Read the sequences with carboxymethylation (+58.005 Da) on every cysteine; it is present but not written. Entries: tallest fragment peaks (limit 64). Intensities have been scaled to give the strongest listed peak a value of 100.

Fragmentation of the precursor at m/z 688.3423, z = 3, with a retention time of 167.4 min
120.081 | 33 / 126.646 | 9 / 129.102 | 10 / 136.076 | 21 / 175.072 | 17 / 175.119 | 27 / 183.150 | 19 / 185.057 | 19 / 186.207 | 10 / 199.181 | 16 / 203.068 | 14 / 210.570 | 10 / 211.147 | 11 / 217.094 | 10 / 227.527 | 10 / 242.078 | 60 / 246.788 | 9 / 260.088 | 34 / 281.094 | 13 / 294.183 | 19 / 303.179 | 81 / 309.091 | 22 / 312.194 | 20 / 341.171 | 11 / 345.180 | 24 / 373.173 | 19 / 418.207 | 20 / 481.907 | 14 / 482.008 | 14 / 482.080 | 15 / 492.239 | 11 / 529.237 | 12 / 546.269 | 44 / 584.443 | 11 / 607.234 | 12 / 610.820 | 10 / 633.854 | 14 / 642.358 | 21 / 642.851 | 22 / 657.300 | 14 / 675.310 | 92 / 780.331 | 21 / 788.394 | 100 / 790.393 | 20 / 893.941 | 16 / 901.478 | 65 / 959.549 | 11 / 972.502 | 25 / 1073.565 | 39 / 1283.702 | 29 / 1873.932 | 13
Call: DSGLFCVPLTALLEQDQR [near certain, 99%]
Mods: only the fixed ones | Formula: C89H143N23O31S | Intensity explained: 72% | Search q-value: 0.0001 | Species: Homo sapiens | Precursor neutral mass: 2062.005 Da | Order not fixed by the main ion series: D1-S2, F5-V7, P8-L9, T10-A11
Peak annotations:
120.081 imm F
175.072 a2
175.119 y1
183.150 int PL-CO
185.057 b2-H2O
203.068 b2
211.147 int PL
242.078 b3-H2O
260.088 b3
294.183 int PLT-H2O
303.179 y2
309.091 int FC
312.194 int PLT
345.180 a4
373.173 b4
418.207 y3
529.237 y4-NH3
546.269 y4
642.358 y11++
657.300 y5-H2O
675.310 y5
780.331 b7
788.394 y6
901.478 y7
1073.565 y9
1283.702 y11

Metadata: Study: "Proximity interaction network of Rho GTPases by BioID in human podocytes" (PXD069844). The sample derives from Homo sapiens. The protease here was trypsin. The instrument was Orbitrap Fusion.